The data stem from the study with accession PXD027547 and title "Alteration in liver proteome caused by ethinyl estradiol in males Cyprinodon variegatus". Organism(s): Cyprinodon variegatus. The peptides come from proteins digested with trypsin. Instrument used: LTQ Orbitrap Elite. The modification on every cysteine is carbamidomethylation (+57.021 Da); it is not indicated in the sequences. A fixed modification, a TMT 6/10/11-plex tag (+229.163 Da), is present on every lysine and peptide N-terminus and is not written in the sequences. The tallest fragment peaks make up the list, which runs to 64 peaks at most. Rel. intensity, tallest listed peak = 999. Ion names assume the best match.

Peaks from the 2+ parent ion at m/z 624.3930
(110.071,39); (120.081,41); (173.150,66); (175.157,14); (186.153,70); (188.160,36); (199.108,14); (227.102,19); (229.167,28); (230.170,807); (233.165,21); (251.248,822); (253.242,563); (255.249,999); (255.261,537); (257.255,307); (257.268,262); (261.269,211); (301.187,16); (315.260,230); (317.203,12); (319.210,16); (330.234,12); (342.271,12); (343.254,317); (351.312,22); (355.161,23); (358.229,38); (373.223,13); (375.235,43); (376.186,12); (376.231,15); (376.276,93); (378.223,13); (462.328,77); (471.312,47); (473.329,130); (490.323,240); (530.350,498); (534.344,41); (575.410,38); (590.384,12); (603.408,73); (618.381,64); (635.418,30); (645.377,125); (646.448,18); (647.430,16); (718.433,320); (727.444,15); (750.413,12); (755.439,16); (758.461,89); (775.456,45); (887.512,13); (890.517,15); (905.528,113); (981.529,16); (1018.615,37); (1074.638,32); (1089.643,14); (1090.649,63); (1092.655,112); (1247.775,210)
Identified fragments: [(376.276, "y1"), (473.329, "y2"), (530.350, "y3"), (645.377, "y4"), (758.461, "y5"), (905.528, "y6"), (343.254, "b1"), (490.323, "b2"), (603.408, "b3"), (718.433, "b4"), (775.456, "b5"), (887.512, "y6-H2O"), (315.260, "a1"), (462.328, "a2"), (575.410, "a3"), (1247.775, "parent"), (376.186, "int. FLD"), (120.081, "immonium F"), (230.170, "cleaved tag")]
Interpretation: LFLDGPK - high, 99%
Error: +1.9 ppm
Backbone bonds with an ion: 6 of 6
Neutral mass: 1246.771 Da
Order taken from the database: none
Looks chimeric with: QLFHPEQLITGK [z=3] - b2 471.312, y3 534.344, b3 618.381, y4 647.430, b4 755.439